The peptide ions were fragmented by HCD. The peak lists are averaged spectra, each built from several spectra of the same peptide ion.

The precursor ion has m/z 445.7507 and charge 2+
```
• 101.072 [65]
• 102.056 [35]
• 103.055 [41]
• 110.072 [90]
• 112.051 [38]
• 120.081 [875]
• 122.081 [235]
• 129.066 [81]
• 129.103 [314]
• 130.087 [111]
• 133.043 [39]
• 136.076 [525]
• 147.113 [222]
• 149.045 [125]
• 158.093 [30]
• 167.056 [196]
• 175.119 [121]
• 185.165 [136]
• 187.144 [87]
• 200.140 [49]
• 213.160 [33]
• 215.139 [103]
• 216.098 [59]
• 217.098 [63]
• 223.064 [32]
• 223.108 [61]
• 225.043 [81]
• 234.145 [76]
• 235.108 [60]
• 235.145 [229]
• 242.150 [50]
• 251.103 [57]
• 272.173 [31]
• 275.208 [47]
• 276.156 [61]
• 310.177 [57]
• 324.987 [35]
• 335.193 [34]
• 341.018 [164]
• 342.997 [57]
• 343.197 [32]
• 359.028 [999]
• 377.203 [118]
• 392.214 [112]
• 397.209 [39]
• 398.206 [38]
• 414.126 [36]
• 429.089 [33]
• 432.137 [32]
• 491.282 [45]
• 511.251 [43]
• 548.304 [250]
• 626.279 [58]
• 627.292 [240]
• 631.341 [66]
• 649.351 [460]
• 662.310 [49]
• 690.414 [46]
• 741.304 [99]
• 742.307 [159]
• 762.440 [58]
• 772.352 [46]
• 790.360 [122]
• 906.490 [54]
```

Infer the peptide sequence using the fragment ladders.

Neutral precursor mass: 889.487 Da, from m/z 445.7507 at charge 2+.

y series, read from the C-terminus, starting from water plus a proton (19.018):
y1 147.113: +128.095 = K
y2 234.145: +87.032 = S
y3 335.193: +101.048 = T
y4 392.214: +57.021 = G
y5 491.282: +99.068 = V
y6 548.304: +57.022 = G
y7 649.351: +101.047 = T
y8 762.440: +113.089 = L/I
Intact peptide (MH+) less the final y ion: 128.05 = a gap, perhaps Q, or A + G

b series, reading in from the N-terminus, initial value a proton (1.007):
b? 129.066: +128.059 = a gap, perhaps Q, or A + G
b? 242.150: +113.084 = L/I
b? 343.197: +101.047 = T

Together the steps give [128.059]LTGVGTSK, with each open stretch written as its mass. Any L could be I.

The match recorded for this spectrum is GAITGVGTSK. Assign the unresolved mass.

GA weighs 128.059, for the gap of 128.059.
Calculated mass 889.487 Da; observed 889.487 Da.

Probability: 0.99
Assignments:
147.113: y1
234.145: y2
335.193: y3
392.214: y4
491.282: y5
548.304: y6
649.351: y7
762.440: y8
129.066: b2
242.150: b3
343.197: b4
129.103: y1-H2O
130.087: y1-NH3
631.341: y7-H2O
101.072: a2